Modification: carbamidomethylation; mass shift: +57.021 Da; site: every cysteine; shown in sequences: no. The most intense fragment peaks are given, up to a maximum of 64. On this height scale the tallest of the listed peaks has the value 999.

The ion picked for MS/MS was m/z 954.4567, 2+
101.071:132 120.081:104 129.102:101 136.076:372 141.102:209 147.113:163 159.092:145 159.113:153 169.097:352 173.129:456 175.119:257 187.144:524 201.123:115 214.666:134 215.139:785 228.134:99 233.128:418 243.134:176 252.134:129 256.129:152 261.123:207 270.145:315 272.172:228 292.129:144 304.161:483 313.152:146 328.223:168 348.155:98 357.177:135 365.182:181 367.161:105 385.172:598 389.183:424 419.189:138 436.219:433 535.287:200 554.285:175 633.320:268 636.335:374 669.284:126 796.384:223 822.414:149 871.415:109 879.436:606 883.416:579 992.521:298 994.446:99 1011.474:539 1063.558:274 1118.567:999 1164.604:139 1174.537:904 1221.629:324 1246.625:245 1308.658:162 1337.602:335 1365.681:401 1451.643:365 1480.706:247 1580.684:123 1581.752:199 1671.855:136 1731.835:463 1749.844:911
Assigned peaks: y1 175.119, y2 304.161, y3 419.189, y5 633.320, y6 796.384, y7 883.416, y8 1011.474, y9 1174.537, y10 1337.602, y11 1451.643, y12 1580.684, b2 215.139, b3 328.223, y8-17 994.446, b5-17 554.285, a2 187.144, LEN internal 357.177, immonium Q 101.071, immonium Y 136.076
Interpretation: TLLENYYQSYTLDER
Probability correct: 0.99
Runners-up: none
Precursor error: +2.1 ppm | Explained intensity: 35% | Bonds covered: 12 of 14 | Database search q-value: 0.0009 | Order not shown by the fragments: T1-L2, T11-L12

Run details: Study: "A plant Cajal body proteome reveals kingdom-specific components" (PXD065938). The biological material was derived from Nicotiana benthamiana. The peptides result from digestion with trypsin. Multiply charged fragments may be listed at their singly charged m/z, since the data were charge-deconvoluted.